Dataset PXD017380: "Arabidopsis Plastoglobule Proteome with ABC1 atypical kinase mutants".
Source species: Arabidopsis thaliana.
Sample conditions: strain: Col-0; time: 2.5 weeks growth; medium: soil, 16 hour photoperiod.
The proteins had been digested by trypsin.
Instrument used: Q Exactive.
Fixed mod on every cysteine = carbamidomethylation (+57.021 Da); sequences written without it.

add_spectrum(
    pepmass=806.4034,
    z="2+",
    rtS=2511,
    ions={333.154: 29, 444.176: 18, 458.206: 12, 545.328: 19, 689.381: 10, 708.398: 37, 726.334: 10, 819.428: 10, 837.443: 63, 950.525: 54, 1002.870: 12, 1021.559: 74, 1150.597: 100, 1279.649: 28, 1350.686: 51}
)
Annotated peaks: b3 at 333.15, internal NAEE at 444.18, y5 at 545.33, y6 at 708.40, y7-H2O at 819.43, y7 at 837.44, y8 at 950.53, y9 at 1021.56, y10 at 1150.60, y11 at 1279.65, y12 at 1350.69
Proposed peptides:
- FNAEEAIEYGLIDK | secure, 99%
Calculated mass: 1610.7828 Da
Error: +5.9 ppm
Explained intensity: 92%
Bonds covered: 8 of 13
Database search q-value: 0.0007
Measured neutral mass: 1610.792 Da